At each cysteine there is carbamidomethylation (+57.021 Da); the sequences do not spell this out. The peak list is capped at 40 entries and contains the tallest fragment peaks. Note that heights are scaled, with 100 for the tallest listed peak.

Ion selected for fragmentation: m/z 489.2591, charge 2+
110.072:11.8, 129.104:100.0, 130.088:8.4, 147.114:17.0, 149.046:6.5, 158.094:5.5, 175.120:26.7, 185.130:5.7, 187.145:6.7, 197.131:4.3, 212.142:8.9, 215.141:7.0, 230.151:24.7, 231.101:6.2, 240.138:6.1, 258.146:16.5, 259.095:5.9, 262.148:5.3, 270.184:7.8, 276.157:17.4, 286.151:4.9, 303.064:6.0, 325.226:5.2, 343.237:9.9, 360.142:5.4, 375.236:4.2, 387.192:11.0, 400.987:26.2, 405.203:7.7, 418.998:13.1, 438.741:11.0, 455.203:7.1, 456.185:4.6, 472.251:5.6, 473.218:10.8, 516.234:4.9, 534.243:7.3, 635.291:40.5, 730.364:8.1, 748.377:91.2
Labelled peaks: 147.11: y1 +K; 276.16: y2 +E; 405.20: y3 +E; 534.24: y4 +E; 635.29: y5 +T; 748.38: y6 +L; 438.74: y7++ +K; 230.15: b2 +TK; 343.24: b3 +L; 129.10: y1-H2O; 130.09: y1-NH3; 258.15: y2-H2O; 387.19: y3-H2O; 516.23: y4-H2O; 730.36: y6-H2O; 212.14: b2-H2O; 325.23: b3-H2O; 187.15: LT-CO internal; 197.13: LT-H2O internal; 215.14: LT internal; 231.10: TE internal; 259.10: EE internal; 360.14: TEE internal
Proposed sequence: TKLTEEEK
Posterior probability: 0.99
Formula: C41H72N10O17 | Intensity explained: 73% | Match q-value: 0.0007 | From protein: Alpha-S2-casein (CSN1S2, P02663)

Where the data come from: The sample analysed here came from Homo sapiens. Conditions of this sample: strain: LNCaP; material: cells; health: prostate cancer; genotype: overexpression of 3xFlag-VSTM2L; treatment: anti-Flag pull-down of VSTM2L; extract: anti-Flag immunoprecipitate, gel bands. Proteolytic enzyme: trypsin. Measured on Q Exactive HF (HCD).